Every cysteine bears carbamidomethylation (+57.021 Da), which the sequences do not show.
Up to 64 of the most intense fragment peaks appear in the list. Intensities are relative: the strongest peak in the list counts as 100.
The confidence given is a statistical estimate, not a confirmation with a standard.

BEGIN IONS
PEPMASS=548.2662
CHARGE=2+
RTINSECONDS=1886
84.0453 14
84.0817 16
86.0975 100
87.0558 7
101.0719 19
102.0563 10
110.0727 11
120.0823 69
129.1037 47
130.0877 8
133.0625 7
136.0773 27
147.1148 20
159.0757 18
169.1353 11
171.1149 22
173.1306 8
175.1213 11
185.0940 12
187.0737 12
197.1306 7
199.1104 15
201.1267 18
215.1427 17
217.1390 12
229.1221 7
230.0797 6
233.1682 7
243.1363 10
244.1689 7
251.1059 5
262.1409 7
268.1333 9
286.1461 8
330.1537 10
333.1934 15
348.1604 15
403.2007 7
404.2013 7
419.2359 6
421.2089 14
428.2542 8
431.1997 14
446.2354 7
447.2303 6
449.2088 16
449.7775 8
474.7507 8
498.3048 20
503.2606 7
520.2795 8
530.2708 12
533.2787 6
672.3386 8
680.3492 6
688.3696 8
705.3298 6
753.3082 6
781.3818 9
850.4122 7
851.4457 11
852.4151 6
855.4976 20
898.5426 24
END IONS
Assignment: DAQTFAEWK (prob. 90%)
Modifications: none | Calculated mass: 1094.5033 Da | Precursor mass error: +13.3 ppm | Share of listed intensity explained: 29% | Bond coverage: 5 of 8 | Source protein: Alpha-N-acetylgalactosaminidase (NAGA, P17050) | Location: 141-149 | Cleavage: one end was not made by the enzyme | Order not fixed by the main ion series: D1-A2, Q3-T4, A6-E7
Peak identities: immonium E-H2O at 84.0453; immonium K-NH3 at 84.0817; immonium Q at 101.0719; immonium E at 102.0563; immonium F at 120.0823; y(1)-H2O+ at 129.1037; y(1)-NH3+ at 130.0877; y(1)+ at 147.1148; a(2)+ at 159.0757; b(2)+ at 187.0737; y(2)+ at 333.1934; y(4)+ at 533.2787; y(5)+ at 680.3492

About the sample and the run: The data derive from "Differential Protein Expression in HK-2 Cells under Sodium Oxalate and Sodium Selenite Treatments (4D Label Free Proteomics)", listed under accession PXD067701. The sample was prepared from Homo sapiens. Urea lysis, FASP trypsin digestion; nanoLC (EASY nLC 1200, 30 cm C18, 150 min gradient) on Q Exactive HF-X, data-dependent acquisition, HCD top 60. Conditions of this sample: strain: HK-2; material: cells. The digest was prepared with trypsin. Peptide fragmentation: HCD.